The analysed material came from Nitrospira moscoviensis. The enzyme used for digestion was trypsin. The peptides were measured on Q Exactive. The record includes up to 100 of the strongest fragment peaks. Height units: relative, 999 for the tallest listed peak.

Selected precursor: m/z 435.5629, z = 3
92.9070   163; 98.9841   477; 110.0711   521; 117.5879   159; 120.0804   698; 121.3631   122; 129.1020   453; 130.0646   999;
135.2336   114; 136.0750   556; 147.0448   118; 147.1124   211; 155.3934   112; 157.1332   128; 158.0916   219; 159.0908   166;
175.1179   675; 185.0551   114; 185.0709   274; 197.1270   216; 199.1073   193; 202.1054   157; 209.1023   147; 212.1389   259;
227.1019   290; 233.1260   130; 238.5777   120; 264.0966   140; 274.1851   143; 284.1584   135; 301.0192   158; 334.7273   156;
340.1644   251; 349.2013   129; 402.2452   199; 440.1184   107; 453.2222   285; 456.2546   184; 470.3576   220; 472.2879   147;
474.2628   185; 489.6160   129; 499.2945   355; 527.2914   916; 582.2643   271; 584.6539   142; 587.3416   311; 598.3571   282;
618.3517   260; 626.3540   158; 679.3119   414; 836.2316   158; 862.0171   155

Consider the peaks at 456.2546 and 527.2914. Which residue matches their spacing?
Delta = 71.0368; match: alanine (A) (residue mass 71.0371).

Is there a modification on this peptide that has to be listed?
None.

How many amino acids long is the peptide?
It has 11 residues.

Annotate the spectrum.
* 120.08 = imm. F
* 158.09 = y1-17
* 175.12 = y1
* 340.16 = y5(2+)
* 453.22 = y3
* 456.25 = b4
* 499.29 = a5
* 527.29 = b5
* 582.26 = y4
* 626.35 = b6
* 679.31 = y5

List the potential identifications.
DRLAAVPEFMR
Confidence: 99%
Competing matches: n/a